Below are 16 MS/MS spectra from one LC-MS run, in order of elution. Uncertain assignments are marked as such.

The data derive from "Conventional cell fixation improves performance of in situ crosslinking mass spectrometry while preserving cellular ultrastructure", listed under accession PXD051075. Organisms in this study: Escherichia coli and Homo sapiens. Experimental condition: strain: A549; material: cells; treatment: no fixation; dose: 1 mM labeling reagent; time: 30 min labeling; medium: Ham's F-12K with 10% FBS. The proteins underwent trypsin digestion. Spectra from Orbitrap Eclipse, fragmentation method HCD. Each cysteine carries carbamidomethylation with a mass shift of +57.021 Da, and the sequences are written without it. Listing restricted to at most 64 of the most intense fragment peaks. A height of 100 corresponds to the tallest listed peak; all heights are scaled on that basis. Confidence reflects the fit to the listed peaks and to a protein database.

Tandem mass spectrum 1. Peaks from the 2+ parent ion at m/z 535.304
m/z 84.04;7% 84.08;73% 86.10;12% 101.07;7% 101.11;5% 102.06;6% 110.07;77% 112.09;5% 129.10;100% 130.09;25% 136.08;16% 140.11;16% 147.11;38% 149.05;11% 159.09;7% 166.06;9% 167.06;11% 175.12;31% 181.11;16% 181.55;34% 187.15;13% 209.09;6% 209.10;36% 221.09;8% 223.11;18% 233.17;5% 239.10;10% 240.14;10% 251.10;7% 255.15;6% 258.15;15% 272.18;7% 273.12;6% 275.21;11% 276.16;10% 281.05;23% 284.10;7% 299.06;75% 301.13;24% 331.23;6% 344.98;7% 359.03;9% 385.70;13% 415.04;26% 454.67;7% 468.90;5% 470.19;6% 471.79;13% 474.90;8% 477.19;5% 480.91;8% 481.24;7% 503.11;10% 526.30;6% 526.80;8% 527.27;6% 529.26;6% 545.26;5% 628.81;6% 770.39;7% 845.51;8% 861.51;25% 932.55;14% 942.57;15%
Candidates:
  HATLQK[Propionyl]STK (confidence 40%)
Annotation:
imm Q-NH3: 84.04
imm K-NH3: 84.08
imm L/I: 86.10
imm Q: 101.07
imm K: 101.11
imm H: 110.07
y1-H2O: 129.10
y1-NH3: 130.09
y1: 147.11
a2: 181.11
b2: 209.10
prec-H2O^2: 526.30
prec-H2O^2 M+1: 526.80
y7: 861.51
y8: 932.55

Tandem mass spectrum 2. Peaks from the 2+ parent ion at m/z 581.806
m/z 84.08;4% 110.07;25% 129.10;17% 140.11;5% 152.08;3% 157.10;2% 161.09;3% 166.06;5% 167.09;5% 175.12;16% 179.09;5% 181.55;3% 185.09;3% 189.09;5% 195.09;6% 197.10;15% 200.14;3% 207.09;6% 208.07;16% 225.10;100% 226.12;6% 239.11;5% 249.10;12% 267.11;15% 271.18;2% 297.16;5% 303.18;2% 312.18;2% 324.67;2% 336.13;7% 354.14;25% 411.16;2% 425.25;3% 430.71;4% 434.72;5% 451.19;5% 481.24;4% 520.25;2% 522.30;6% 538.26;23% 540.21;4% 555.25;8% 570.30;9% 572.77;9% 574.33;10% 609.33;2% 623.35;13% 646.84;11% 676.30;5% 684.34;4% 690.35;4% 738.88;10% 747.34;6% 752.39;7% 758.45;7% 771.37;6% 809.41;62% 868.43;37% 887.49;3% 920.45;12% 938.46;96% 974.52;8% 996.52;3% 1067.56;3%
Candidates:
  STSEK[Propionyl]SK[Propionyl]QR (confidence 40%)
Annotation:
a2: 161.09
y1: 175.12
b2: 189.09
y2: 303.18
y4: 574.33
y5: 758.45
y6: 887.49
y7: 974.52

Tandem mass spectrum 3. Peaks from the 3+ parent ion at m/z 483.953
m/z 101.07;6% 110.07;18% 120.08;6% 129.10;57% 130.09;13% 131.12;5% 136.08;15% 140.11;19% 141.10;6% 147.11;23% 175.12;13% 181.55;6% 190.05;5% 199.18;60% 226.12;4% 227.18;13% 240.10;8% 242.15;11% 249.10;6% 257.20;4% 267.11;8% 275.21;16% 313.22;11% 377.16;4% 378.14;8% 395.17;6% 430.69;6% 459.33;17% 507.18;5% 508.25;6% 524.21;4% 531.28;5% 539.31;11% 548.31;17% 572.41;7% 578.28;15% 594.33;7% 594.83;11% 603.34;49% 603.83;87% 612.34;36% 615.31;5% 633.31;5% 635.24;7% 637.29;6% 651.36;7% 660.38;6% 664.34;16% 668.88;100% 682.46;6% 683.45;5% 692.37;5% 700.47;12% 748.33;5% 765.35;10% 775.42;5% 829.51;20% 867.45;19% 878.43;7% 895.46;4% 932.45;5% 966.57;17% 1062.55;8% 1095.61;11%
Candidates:
  ILQEHEQIK[Propionyl]KK (confidence 85%)
Formula: C65H112N18O19; Calculated mass: 1448.8351 Da; Residues the ladder does not order: none
Annotation:
imm Q: 101.07
imm H: 110.07
y1-H2O: 129.10
y1-NH3: 130.09
y1: 147.11
a2: 199.18
b2: 227.18
LQ internal: 242.15
EH-H2O internal: 249.10
y2-H2O: 257.20
EH internal: 267.11
y2: 275.21
K[Propionyl]K internal: 313.22
QEH-H2O internal: 377.16
QEH internal: 395.17
y3: 459.33
LQEH internal: 508.25
QEHE internal: 524.21
y8-H2O^2: 539.31
y8^2: 548.31
y4: 572.41
y9-NH3^2: 603.83
y9^2: 612.34
y10-NH3^2: 660.38
y10^2: 668.88
y5-NH3: 683.45
y5: 700.47
y6: 829.51
b7: 878.43
y7: 966.57
y8: 1095.61

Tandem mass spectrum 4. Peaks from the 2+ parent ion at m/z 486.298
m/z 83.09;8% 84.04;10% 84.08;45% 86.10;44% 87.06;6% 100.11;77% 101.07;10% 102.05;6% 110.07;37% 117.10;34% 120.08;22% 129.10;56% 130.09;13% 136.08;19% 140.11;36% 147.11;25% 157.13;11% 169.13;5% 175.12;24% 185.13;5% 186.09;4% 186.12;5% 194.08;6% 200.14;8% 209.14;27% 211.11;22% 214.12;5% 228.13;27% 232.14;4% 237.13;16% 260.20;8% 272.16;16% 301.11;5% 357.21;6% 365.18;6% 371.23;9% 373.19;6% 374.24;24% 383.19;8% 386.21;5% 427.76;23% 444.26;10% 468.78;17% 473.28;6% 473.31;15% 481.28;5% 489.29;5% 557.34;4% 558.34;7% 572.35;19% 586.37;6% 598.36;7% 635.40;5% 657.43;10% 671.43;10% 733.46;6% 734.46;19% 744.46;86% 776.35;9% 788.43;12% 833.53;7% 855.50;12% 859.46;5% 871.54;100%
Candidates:
  VQSK[Propionyl]VNLK (confidence 90%)
Formula: C43H78N12O13; Calculated mass: 970.5811 Da; Residues the ladder does not order: V1-Q2
Annotation:
imm Q-NH3: 84.04
imm K-NH3: 84.08
imm L/I: 86.10
imm N: 87.06
imm Q: 101.07
y1-H2O: 129.10
y1-NH3: 130.09
y1: 147.11
a2: 200.14
b2-NH3: 211.11
b2: 228.13
y2: 260.20
y3-NH3: 357.21
SK[Propionyl]V internal: 371.23
y3: 374.24
y7-H2O^2: 427.76
y4: 473.31
b4-H2O: 481.28
b5: 598.36
y5: 657.43
y6: 744.46
y7-NH3: 855.50

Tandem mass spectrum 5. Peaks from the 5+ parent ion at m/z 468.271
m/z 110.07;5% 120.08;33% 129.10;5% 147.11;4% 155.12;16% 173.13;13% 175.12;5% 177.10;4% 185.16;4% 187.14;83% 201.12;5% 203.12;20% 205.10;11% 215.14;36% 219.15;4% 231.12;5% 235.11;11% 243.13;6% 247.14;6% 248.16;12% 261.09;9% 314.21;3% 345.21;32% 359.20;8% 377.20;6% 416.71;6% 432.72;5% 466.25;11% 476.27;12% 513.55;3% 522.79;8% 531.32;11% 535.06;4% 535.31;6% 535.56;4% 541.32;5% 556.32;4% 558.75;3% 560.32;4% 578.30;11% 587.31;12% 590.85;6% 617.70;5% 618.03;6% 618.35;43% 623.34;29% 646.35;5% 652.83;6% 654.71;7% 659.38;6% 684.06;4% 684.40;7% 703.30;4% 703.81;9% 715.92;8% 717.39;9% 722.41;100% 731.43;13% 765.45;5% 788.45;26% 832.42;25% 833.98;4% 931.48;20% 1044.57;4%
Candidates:
  VTSAQK[Propionyl]HVLHVQLNRPNK[Propionyl]R (confidence 40%)
Annotation:
imm H: 110.07
a2: 173.13
y1: 175.12
b2: 201.12
b4: 359.20
y8^2: 541.32
y13^3: 556.32
y9^2: 590.85
y14^3: 617.70
y14^3 M+1: 618.03
y10^2: 659.38
y16^3: 684.06
y16^3 M+1: 684.40
y11^2: 715.92
y12^2: 765.45
y13^2: 833.98

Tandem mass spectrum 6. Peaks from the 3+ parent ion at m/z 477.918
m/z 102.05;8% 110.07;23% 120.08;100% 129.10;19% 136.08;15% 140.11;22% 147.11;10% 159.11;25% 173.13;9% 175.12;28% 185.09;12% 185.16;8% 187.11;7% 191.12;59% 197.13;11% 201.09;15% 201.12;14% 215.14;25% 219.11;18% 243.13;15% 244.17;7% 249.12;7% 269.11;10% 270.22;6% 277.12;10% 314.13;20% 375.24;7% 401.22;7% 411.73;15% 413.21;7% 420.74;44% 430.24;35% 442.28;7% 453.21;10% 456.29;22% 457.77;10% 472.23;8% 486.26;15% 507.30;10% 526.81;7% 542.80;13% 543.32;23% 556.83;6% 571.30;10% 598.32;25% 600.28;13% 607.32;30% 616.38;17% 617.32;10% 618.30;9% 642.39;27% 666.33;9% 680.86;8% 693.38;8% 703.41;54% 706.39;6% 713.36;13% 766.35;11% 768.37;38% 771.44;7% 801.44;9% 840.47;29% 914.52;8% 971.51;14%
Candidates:
  AFELMHSGK[Propionyl]SIR (confidence 85%)
Formula: C63H102N18O18S; Calculated mass: 1430.7340 Da; Residues the ladder does not order: G8-K9, S10-I11
Annotation:
imm E: 102.05
imm H: 110.07
imm F: 120.08
SI-CO internal: 173.13
y1: 175.12
a2: 191.12
SI internal: 201.12
EL-CO internal: 215.14
b2: 219.11
EL internal: 243.13
FE-CO internal: 249.12
MH internal: 269.11
FE internal: 277.12
y3: 375.24
y7-H2O^2: 411.73
y7^2: 420.74
y8^2: 486.26
y9^2: 542.80
y10-H2O^2: 598.32
y10^2: 607.32
y5: 616.38
y11^2: 680.86
y6: 703.41
y7: 840.47
y8: 971.51

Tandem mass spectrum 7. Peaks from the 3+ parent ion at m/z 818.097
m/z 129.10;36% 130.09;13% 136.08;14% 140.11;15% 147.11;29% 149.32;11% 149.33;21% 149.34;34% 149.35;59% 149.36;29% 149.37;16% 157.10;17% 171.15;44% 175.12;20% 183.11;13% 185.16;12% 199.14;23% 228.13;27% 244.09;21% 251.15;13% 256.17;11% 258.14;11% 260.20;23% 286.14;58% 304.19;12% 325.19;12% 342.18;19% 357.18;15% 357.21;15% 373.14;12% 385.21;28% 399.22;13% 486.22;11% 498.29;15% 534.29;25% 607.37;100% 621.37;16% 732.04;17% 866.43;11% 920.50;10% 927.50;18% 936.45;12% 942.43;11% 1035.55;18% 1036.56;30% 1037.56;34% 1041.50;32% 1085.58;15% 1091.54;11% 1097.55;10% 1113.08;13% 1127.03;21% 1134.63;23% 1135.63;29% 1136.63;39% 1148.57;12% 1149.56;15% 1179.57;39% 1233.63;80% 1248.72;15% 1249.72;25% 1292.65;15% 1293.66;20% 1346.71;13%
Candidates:
  INEEISVK[Propionyl]HLPSTEPDPHVVR (confidence 35%)
Annotation:
y1: 175.12
b2: 228.13
PST internal: 286.14
y5^2: 304.19
b3: 357.18
NEE internal: 373.14
LPST internal: 399.22
b4: 486.22
y5: 607.37
y16^2: 927.50
y19^2: 1113.08
y11: 1233.63
y12: 1346.71

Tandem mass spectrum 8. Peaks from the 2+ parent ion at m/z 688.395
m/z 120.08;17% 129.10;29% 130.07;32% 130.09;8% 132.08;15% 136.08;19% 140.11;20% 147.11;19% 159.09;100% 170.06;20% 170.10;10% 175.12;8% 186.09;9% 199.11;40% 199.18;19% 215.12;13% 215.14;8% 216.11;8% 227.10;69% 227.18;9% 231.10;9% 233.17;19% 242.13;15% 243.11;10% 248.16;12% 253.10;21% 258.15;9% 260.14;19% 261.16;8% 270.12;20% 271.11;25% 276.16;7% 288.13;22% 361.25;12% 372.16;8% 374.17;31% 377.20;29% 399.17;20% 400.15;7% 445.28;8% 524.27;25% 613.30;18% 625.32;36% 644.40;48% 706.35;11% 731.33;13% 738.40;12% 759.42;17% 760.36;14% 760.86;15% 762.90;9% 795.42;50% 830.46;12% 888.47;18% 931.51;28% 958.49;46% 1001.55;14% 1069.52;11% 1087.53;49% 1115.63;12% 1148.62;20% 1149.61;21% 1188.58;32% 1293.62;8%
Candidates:
  LFK[Propionyl]TALQEEIK (confidence 35%)
Annotation:
imm F: 120.08
y1-H2O: 129.10
y1-NH3: 130.09
y1: 147.11
a2: 233.17
b2: 261.16
b3: 445.28
y6: 759.42
y7: 830.46
y8: 931.51
y9: 1115.63

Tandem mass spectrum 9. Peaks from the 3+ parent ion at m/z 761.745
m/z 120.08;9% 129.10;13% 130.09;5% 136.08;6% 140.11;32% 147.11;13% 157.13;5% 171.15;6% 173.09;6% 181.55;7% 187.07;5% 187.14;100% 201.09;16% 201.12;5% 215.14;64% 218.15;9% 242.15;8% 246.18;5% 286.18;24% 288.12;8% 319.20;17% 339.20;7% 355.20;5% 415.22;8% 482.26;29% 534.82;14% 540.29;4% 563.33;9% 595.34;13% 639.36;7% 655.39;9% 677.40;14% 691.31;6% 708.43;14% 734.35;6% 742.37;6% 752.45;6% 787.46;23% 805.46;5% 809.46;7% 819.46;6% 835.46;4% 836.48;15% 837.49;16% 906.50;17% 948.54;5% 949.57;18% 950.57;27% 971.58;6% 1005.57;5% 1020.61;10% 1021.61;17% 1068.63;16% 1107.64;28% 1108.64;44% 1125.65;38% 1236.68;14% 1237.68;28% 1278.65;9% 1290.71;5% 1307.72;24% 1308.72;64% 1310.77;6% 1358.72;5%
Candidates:
  AAGSGELGVTMK[Propionyl]GPK[Propionyl]GLEELVK (confidence 40%)
Annotation:
y1-H2O: 129.10
y1-NH3: 130.09
y1: 147.11
y2: 246.18
K[Propionyl]GP internal: 339.20
y9^2: 534.82
y10^2: 563.33
y11^2: 655.39
b9: 742.37
y7: 787.46
y8: 971.58
y9: 1068.63
y10-H2O: 1107.64
y10: 1125.65

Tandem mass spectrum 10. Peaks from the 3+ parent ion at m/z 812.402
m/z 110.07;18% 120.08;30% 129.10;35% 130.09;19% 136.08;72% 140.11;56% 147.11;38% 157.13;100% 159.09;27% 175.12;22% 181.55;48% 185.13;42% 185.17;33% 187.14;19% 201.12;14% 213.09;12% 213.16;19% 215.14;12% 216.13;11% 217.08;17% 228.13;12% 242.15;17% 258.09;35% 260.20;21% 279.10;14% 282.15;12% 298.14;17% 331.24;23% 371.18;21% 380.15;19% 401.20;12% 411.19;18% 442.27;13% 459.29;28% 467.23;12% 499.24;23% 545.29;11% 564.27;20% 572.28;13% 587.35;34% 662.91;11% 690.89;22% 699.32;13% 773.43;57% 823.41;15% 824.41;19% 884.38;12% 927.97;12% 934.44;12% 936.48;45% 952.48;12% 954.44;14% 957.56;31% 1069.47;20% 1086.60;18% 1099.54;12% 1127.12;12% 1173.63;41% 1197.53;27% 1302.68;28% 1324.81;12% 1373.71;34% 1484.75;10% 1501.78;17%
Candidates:
  AIYDTPCIQAESEK[Propionyl]WQQALK (confidence 90%)
Formula: C108H167N27O35S; Calculated mass: 2434.1839 Da; Residues the ladder does not order: A1-I2, Y3-T5, P6-I8
Annotation:
y1-H2O: 129.10
y1-NH3: 130.09
imm Y: 136.08
y1: 147.11
a2: 157.13
imm W: 159.09
b2: 185.13
DT internal: 217.08
IQ internal: 242.15
PC internal: 258.09
y2: 260.20
YD internal: 279.10
y3: 331.24
PCI internal: 371.18
YDT internal: 380.15
SEK[Propionyl] internal: 401.20
y4-NH3: 442.27
y4: 459.29
PCIQ internal: 499.24
b5: 564.27
y5: 587.35
PCIQAE internal: 699.32
y6: 773.43
y15-NH3^2: 927.97
b8: 934.44
y15^2: 936.48
y7: 957.56
y8: 1086.60
y9: 1173.63
y10: 1302.68
y11: 1373.71
y12-NH3: 1484.75
y12: 1501.78

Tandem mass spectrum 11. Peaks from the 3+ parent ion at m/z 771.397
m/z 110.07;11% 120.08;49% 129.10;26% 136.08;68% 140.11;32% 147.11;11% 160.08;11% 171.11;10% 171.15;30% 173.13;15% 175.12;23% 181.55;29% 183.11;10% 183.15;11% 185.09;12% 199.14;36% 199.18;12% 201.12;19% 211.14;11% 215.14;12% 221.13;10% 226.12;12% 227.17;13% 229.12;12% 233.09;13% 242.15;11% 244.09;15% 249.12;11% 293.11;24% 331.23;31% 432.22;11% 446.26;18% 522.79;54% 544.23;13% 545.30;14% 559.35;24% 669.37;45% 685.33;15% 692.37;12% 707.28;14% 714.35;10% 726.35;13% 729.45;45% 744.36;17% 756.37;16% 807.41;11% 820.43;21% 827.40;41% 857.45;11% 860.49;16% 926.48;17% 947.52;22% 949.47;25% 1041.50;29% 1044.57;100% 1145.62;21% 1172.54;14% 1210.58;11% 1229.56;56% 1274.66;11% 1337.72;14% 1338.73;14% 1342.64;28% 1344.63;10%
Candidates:
  MTLDTLSIYETPSMGLLDK[Propionyl]K (confidence 90%)
Formula: C102H170N22O34S2; Calculated mass: 2311.1691 Da; Residues the ladder does not order: M1-T2, L3-Y9, G15-L16
Annotation:
y1-H2O: 129.10
imm Y: 136.08
y1: 147.11
b2: 233.09
y2: 331.23
y3: 446.26
y9^2: 522.79
y4: 559.35
y6: 729.45
b7-H2O: 744.36
b8-H2O: 857.45
y7: 860.49
y8: 947.52
y9: 1044.57
y10: 1145.62
y11: 1274.66

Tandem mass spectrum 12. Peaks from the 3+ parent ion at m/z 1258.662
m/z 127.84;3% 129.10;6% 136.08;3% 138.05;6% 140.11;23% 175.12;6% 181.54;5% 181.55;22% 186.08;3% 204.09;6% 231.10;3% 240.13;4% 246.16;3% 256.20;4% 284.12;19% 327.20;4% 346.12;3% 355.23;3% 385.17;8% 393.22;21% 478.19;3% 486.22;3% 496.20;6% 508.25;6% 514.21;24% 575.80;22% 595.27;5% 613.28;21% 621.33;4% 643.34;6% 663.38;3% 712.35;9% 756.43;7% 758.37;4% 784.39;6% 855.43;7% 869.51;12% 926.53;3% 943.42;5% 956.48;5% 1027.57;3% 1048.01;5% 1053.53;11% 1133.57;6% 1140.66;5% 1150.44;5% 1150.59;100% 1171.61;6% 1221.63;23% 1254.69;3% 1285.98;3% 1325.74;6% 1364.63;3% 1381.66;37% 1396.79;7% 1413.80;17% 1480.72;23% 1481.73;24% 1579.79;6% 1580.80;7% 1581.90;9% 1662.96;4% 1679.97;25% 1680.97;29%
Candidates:
  KQSLGELIGTLNAAK[Propionyl]VPADTEVVCAPPTAYIDFAR picked at isotope +2 (confidence 90%)
Formula: C168H271N43O53S; Calculated mass: 3770.9553 Da; Residues the ladder does not order: K1-E6, N12-A13, K15-V16, P17-E21
Annotation:
imm Y: 136.08
y1: 175.12
TE internal: 231.10
b2-NH3: 240.13
y2: 246.16
PAD internal: 284.12
AAK[Propionyl] internal: 327.20
DTE internal: 346.12
AK[Propionyl]V internal: 355.23
PADT internal: 385.17
y3: 393.22
y4: 508.25
PADTE internal: 514.21
y10^2: 575.80
PADTEV internal: 613.28
y5: 621.33
b6: 643.34
b13^2: 663.38
b7: 756.43
y6: 784.39
y7: 855.43
b8: 869.51
b9: 926.53
y8: 956.48
b10: 1027.57
y9: 1053.53
b11: 1140.66
y10: 1150.59
y11: 1221.63
b13: 1325.74
y12-NH3: 1364.63
y12: 1381.66
b14: 1396.79
y13: 1480.72
y13 M+1: 1481.73
y14: 1579.79
y14 M+1: 1580.80
b16: 1679.97
b16 M+1: 1680.97

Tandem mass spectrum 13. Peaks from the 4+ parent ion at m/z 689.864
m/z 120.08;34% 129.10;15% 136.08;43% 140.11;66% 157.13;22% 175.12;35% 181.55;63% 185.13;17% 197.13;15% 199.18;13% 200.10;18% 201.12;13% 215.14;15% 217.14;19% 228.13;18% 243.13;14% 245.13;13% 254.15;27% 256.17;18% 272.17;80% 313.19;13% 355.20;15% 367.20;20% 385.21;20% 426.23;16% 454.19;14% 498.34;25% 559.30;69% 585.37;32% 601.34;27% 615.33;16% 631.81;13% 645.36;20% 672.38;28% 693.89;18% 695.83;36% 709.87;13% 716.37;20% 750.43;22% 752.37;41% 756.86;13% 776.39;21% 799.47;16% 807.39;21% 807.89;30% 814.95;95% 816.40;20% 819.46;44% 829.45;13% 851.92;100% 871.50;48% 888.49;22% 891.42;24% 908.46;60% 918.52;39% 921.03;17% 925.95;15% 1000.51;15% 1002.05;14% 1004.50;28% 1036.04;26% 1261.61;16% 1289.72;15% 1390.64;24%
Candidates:
  ASITALEAK[Propionyl]IAQLEEQLDNETKER (confidence 90%)
Formula: C117H198N32O44; Calculated mass: 2755.4240 Da; Residues the ladder does not order: A1-E7, E15-Q16, N19-E23
Annotation:
y1: 175.12
b3-H2O: 254.15
IAQ internal: 313.19
b4-H2O: 355.20
EAK[Propionyl]-H2O internal: 367.20
EAK[Propionyl] internal: 385.21
b5-H2O: 426.23
y11^2: 695.83
y12^2: 752.37
y6: 776.39
y13-H2O^2: 807.39
y13-NH3^2: 807.89
y13^2: 816.40
y14^2: 851.92
y7: 891.42
y15^2: 908.46
y16^2: 1000.51
y8: 1004.50
y17^2: 1036.04
y10: 1261.61
y11: 1390.64

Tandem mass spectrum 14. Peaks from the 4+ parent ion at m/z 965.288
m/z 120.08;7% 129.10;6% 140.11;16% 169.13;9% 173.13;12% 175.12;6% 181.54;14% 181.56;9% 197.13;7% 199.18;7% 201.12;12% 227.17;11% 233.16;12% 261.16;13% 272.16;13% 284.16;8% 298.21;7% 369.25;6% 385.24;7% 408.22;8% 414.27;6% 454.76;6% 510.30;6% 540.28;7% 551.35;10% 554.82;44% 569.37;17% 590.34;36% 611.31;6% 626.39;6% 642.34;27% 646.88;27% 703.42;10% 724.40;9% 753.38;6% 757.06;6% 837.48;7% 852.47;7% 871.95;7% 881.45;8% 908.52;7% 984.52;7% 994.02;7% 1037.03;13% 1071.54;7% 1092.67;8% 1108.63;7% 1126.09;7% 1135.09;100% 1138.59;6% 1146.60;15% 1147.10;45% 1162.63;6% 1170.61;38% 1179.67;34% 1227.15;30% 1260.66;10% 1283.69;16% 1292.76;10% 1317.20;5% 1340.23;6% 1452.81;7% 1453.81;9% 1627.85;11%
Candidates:
  TVALK[Propionyl]GPVTNAAILLAPVSMLSSDFRPSLPLPHFNK (confidence 40%)
Annotation:
imm F: 120.08
y1-H2O: 129.10
PV-CO internal: 169.13
a2: 173.13
PV internal: 197.13
IL-CO internal: 199.18
b2: 201.12
IL internal: 227.17
y2: 261.16
b3: 272.16
PVS internal: 284.16
LK[Propionyl] internal: 298.21
ALK[Propionyl] internal: 369.25
b4: 385.24
y3: 408.22
b10-H2O^2: 510.30
b5-H2O: 551.35
b11^2: 554.82
b5: 569.37
b12^2: 590.34
b6: 626.39
y5: 642.34
b13^2: 646.88
b14^2: 703.42
y20^3: 757.06
y7: 852.47
y18^2: 1037.03
b11: 1108.63
y20-H2O^2: 1126.09
y20^2: 1135.09
y21^2: 1170.61
b12: 1179.67
y22^2: 1227.15
y23^2: 1283.69
b13: 1292.76
y24^2: 1340.23
y12: 1452.81
y12 M+1: 1453.81

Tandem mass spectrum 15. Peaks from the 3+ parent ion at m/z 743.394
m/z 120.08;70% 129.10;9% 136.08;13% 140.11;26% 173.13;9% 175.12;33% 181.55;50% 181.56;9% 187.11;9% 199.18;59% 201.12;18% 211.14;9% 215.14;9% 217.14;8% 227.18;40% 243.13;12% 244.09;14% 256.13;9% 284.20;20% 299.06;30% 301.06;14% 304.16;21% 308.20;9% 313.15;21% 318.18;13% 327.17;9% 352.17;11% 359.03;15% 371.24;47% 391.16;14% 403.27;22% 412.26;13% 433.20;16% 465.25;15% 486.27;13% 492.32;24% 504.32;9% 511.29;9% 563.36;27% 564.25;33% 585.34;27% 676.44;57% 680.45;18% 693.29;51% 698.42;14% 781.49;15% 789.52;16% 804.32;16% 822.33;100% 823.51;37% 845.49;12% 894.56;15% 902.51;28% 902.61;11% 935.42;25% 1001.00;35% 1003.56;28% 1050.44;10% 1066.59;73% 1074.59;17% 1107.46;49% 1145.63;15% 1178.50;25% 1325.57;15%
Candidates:
  LIPPLK[Propionyl]ALFAGDIEEMEER picked at isotope +1 (confidence 90%)
Formula: C101H163N23O31S; Calculated mass: 2226.1606 Da; Residues the ladder does not order: P3-A7
Annotation:
imm F: 120.08
y1: 175.12
a2: 199.18
IP internal: 211.14
IE-CO internal: 215.14
b2: 227.18
IE internal: 243.13
AGD internal: 244.09
y2: 304.16
IPP internal: 308.20
FAGD internal: 391.16
b4-H2O: 403.27
y3: 433.20
PPLK[Propionyl] internal: 492.32
PPLK[Propionyl]A internal: 563.36
y4: 564.25
PPLK[Propionyl]AL internal: 676.44
y5: 693.29
b7: 789.52
y6-H2O: 804.32
y6: 822.33
b8: 902.61
y7: 935.42
y17^2: 1001.00
y8: 1050.44
y9: 1107.46
y10: 1178.50
y11: 1325.57

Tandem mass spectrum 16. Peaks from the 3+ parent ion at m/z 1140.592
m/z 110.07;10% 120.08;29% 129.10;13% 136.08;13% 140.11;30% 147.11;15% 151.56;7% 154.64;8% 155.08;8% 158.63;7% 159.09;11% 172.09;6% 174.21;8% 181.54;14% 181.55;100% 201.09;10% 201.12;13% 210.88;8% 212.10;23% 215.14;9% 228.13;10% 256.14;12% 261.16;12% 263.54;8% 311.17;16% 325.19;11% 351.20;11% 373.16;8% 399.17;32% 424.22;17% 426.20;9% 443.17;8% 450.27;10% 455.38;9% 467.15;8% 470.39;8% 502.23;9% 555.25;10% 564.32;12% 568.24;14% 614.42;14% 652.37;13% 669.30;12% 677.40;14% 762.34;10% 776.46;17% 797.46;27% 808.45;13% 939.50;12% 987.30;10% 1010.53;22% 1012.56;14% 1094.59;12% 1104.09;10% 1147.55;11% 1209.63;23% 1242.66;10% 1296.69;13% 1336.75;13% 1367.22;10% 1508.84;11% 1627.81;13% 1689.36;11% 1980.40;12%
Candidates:
  LAK[Propionyl]DSNTILLPSNPGDVTSMVAQAMGVYGALTK picked at isotope +1 (confidence 40%)
Annotation:
y1-H2O: 129.10
imm Y: 136.08
y1: 147.11
y6: 652.37
y8: 808.45
y9: 939.50
y10: 1010.53
b9: 1012.56
y23^2: 1147.55
y12: 1209.63
y16: 1627.81